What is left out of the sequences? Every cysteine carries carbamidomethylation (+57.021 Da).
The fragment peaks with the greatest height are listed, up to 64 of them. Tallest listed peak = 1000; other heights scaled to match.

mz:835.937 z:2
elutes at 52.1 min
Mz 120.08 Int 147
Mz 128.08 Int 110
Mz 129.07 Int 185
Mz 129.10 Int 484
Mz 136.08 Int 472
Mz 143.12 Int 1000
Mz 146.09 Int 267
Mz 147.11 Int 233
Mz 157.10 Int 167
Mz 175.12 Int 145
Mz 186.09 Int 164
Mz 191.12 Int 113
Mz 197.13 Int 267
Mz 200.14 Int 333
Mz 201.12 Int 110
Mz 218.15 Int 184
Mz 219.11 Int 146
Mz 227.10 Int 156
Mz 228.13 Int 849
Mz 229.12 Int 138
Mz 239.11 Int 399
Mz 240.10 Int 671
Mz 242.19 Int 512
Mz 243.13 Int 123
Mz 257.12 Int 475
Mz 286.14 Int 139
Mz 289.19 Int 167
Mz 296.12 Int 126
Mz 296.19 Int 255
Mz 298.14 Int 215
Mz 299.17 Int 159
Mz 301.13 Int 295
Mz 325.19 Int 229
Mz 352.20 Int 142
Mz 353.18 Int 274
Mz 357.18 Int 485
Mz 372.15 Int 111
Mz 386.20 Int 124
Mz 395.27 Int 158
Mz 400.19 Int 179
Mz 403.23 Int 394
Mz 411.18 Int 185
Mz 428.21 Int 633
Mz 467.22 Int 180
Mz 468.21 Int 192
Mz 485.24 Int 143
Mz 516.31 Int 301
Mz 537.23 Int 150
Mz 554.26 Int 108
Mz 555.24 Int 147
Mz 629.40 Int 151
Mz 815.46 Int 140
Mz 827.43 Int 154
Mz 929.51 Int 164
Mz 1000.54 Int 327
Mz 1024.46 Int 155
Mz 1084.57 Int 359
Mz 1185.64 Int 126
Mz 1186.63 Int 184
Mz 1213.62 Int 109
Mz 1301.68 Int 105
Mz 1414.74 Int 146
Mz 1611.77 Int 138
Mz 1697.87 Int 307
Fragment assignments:
m/z 129.10: y1-H2O
m/z 147.11: y1
m/z 200.14: y2-H2O
m/z 201.12: y2-NH3
m/z 218.15: y2
m/z 239.11: b2-H2O
m/z 240.10: b2-NH3
m/z 257.12: b2
m/z 289.19: y3
m/z 299.17: INA internal
m/z 352.20: b3-H2O
m/z 353.18: b3-NH3
m/z 357.18: QID internal
m/z 372.15: ANAD internal
m/z 386.20: y4-NH3
m/z 403.23: y4
m/z 467.22: b4-H2O
m/z 468.21: b4-NH3
m/z 485.24: b4
m/z 516.31: y5
m/z 554.26: b5-H2O
m/z 555.24: b5-NH3
m/z 629.40: y6
m/z 815.46: y8
m/z 827.43: precursor-NH3++
m/z 929.51: y9
m/z 1000.54: y10
m/z 1024.46: b10-H2O
m/z 1186.63: y12
m/z 1301.68: y13
m/z 1414.74: y14
Match: QQIDSVANADIINAAK (high)
Mods: none
Elemental formula: C70H119N21O26
Calculated monoisotopic mass: 1669.8635 Da
Explained intensity: 46%
Taxon: Homo sapiens
Measured neutral mass: 1669.859 Da
Residues whose order the peaks leave open: S5-V6, A9-D10

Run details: Material from Homo sapiens was analysed. The sample: clinical group: rheumatoid arthritis; material: CD14+ monocytes; treatment: tocilizumab; time: 4 months; method: LC-MS/MS Q Exactive. Note that fragmentation was by HCD.